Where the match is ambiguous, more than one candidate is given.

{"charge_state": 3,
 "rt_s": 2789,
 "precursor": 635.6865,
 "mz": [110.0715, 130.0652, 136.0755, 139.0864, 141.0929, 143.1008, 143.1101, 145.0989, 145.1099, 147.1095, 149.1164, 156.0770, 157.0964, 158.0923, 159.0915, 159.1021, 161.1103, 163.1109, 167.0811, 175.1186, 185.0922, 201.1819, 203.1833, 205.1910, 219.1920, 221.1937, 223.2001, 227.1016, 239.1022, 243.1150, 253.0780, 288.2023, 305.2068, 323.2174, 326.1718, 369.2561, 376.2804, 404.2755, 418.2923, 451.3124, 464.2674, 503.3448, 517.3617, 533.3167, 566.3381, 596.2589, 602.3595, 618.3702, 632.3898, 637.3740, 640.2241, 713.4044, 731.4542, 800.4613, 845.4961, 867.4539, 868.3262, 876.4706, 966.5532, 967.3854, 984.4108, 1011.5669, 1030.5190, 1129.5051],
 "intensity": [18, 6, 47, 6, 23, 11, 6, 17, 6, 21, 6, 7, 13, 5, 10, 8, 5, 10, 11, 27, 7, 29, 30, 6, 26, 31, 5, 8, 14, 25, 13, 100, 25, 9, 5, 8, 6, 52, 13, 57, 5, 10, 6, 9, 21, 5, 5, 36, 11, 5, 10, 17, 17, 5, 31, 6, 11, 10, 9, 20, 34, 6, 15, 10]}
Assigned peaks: {"136.08": "imm. Y", "376.28": "a_1", "404.28": "b_1", "451.31": "y_1", "503.34": "b_2", "566.34": "y_2", "618.37": "b_3", "713.40": "y_3", "731.45": "b_4", "845.50": "b_5", "876.47": "y_4", "1011.57": "b_7-H2O"}
Hits: {"[+304.2054]-VVDLNPSYFDK[+304.2054]": "99%"}
Mods: an iTRAQ 8-plex tag on the N-terminus and an iTRAQ 8-plex tag on K11
Monoisotopic mass: 1904.0505 Da
Precursor error: -6.7 ppm
Intensity explained: 30%
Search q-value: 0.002
From protein: Putative leucine-rich glioma-inactivated protein 1-like (C7M84_006289, A0A3R7MFS1)
Position in protein: 140-150
Measured neutral mass: 1904.038 Da
Termini: one end was not made by the enzyme

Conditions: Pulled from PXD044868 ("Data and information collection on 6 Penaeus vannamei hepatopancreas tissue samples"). Sample: Penaeus vannamei. Enzyme used for proteolysis: trypsin. Source instrument: Q Exactive HF.